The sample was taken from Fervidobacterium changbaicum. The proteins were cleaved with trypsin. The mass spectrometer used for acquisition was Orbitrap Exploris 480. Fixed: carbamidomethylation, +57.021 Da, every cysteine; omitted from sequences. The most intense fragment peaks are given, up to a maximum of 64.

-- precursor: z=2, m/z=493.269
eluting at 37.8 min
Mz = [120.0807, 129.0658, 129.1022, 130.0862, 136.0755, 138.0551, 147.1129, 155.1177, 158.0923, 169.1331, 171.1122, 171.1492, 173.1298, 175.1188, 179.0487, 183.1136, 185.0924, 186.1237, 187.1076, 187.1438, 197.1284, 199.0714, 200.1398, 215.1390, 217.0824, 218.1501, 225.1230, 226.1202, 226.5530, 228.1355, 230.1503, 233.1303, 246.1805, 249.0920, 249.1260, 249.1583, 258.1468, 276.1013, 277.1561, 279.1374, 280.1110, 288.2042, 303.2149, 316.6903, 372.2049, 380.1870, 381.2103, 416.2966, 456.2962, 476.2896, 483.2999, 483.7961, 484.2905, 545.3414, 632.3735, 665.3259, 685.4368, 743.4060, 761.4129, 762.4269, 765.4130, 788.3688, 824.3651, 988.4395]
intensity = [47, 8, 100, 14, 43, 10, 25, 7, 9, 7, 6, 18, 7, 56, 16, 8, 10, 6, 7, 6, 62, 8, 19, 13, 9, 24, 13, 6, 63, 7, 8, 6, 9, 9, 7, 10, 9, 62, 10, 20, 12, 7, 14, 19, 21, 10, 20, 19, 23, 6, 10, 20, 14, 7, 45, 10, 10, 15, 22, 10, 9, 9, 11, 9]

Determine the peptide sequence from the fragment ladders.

The precursor at m/z 493.269 with charge 2+ has a neutral mass of 984.523 Da.

y series | from C-terminus | start H2O + H+ (19.018):
y1 175.1188: +156.1010 = R
y2 303.2149: +128.0961 = K
y3 416.2966: +113.0817 = L/I
y4 545.3414: +129.0448 = E
y5 632.3735: +87.0321 = S
y6 761.4129: +129.0394 = E
Last y ion to whole peptide (MH+): 224.12 = residues left unassigned

Result: [224.12]ESELKR, incomplete where a mass is shown. Leu and Ile weigh the same, so both are written L.

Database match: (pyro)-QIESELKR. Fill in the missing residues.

224.12: (pyro)-QI, 224.116 by calculation
Calculated mass 984.524 Da; observed 984.523 Da.

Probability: 0.99
Interpreted peaks: 197.1284 a2, 175.1188 y1, 632.3735 y5, 761.4129 y6, 372.2049 y6-18^2+, 381.2103 y6^2+, 316.6903 y5^2+, 416.2966 y3, 743.4060 y6-18, 303.2149 y2, 225.1230 b2, 158.0923 y1-17, 545.3414 y4